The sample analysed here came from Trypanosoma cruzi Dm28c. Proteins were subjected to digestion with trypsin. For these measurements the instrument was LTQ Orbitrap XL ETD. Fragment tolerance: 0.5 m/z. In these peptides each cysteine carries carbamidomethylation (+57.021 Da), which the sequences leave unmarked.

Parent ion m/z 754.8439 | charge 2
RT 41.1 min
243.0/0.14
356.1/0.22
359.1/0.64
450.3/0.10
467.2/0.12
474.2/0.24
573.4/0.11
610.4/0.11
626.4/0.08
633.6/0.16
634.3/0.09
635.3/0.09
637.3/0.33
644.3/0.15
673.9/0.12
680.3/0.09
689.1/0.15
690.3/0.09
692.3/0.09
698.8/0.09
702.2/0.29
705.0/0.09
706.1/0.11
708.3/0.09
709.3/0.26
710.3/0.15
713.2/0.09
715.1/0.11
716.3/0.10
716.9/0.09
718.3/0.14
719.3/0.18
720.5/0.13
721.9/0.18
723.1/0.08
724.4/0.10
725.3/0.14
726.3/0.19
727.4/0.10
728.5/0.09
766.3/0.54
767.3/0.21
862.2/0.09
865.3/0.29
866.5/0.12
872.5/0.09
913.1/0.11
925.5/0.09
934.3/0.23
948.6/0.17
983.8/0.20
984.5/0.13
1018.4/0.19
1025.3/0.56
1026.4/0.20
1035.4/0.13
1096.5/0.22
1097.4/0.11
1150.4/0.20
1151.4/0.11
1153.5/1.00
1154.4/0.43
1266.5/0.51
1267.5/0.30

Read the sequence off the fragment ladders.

Precursor m/z 754.8439 at 2+ works out to 1507.673 Da neutral mass.

y series | from C-terminus | start H2O + H+ (19.018):
y? 359.1: +340.1 = unidentified residues
y? 474.2: +115.1 = D
y? 637.3: +163.1 = Y
y? 766.3: +129.0 = E
y? 865.3: +99.0 = V
y? 1025.3: +160.0 = C(+57.02)
y? 1096.5: +71.2 = A
y? 1153.5: +57.0 = G
y? 1266.5: +113.0 = L/I
Gap between the last y ion and the whole peptide (MH+): 242.2 = a gap consistent with E + L/I, or K/Q + N

With a proton (1.007) as the starting point, the b ladder from the N-terminus reads:
b2 243.0: +242.0 = a gap consistent with E + L/I, or K/Q + N
b3 356.1: +113.1 = L/I
b? 644.3: +288.2 = a gap consistent with C(+57.02) + K/Q
b? 1035.4: +391.1 = unidentified residues
b? 1150.4: +115.0 = D
Beyond the last b ion, up to the whole peptide (MH+, less water): 340.3 = unidentified residues

The steps fix [242.0 Da]LGACVEYD[340.1 Da], where a mass stands for residues that they leave open. Read L as L or I.

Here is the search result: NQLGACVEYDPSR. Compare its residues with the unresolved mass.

Gap 242.0 -> NQ (242.102)
Gap 340.1 -> PSR (340.186)
The whole peptide comes to 1507.673 Da, against 1507.673 measured.

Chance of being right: 99%
Labelled peaks:
y10	1153.5
y3	359.1
y8	1025.3
y6	766.3
y11	1266.5
y10 M+1	1154.4
y5	637.3
y11 M+1	1267.5
y7	865.3
y4	474.2
y9	1096.5
b3	356.1
y6 M+1	767.3
b10	1150.4
y8 M+1	1026.4
b9-NH3	1018.4
b7-NH3	726.3
b6	644.3
b7-H2O	725.3
b2	243.0
b9	1035.4
b5-NH3	467.2
y7 M+1	866.5
b10 M+1	1151.4
y9 M+1	1097.4
b7-NH3 M+1	727.4